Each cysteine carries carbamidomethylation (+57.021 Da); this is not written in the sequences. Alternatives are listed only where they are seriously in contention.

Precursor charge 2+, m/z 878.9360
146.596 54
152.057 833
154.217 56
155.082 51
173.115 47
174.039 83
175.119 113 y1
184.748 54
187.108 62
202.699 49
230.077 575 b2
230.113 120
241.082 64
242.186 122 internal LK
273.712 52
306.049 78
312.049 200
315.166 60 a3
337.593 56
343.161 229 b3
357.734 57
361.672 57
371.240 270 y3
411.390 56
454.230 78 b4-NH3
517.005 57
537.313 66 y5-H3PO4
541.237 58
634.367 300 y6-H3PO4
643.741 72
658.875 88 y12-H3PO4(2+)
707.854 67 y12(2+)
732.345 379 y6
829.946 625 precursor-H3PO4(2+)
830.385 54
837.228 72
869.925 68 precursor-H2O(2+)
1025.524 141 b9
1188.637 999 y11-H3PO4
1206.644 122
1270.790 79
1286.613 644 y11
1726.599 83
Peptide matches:
* DNLKPTENLPPS[Phospho]PVR, almost certain, 99%
PTMs: phosphorylation on S12
Theoretical neutral mass: 1755.8557 Da
Measured neutral mass: 1755.857 Da
Residues whose order the peaks leave open: D1-N2, P5-L9, P10-S12, P13-V14

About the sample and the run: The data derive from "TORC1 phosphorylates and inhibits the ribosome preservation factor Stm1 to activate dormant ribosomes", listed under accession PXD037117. Organisms in this study: Saccharomyces cerevisiae and Homo sapiens. Recorded for this sample: extract: phosphopeptides (Fe(III)-IMAC enrichment). Instrument | Orbitrap Fusion Lumos.